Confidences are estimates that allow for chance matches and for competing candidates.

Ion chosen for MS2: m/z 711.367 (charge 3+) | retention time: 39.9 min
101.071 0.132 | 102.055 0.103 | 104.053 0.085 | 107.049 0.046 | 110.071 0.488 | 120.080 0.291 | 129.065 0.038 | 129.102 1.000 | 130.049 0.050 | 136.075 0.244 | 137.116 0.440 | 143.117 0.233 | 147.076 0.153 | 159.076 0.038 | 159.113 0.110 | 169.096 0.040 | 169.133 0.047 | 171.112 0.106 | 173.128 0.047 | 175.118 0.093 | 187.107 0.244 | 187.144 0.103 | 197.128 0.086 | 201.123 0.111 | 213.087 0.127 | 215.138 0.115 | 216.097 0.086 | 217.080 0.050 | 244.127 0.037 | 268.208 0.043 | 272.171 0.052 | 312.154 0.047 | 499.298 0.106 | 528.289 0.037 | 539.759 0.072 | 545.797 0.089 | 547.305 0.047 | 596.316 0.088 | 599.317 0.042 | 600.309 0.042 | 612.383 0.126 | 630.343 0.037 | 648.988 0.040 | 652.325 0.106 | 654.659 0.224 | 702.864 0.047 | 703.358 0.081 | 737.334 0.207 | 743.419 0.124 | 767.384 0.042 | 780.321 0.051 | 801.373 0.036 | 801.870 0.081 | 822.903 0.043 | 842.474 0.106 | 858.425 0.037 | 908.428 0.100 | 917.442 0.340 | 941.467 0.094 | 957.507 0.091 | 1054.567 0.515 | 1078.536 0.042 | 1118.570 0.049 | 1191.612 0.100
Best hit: GLKGDQENVHPDVMLVQPR [secure]
Mods: none
Elemental formula: C91H150N28O29S
Matched intensity: 41%
Backbone bonds with an ion: 12 of 18
Assignments:
101.071  imm Q
102.055  imm E
104.053  imm M
110.071  imm H
143.117  a2
171.112  b2
175.118  y1
272.171  y2
312.154  int(PDV)
499.298  y4
539.759  b10++
596.316  y10++
599.317  b6
612.383  y5
702.864  y12++
743.419  y6
767.384  y13++
822.903  y14-NH3++
858.425  b16-NH3++
908.428  y16-H2O++
917.442  y16++
941.467  b9
957.507  y8
1054.567  y9
1078.536  b10
1191.612  y10

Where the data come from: Species sampled: Homo sapiens. Experimental condition: material: cell lysate; method: SILAC, Q Exactive; silac pair: MCF-10A vs MCF-7. Precursors were fragmented using HCD.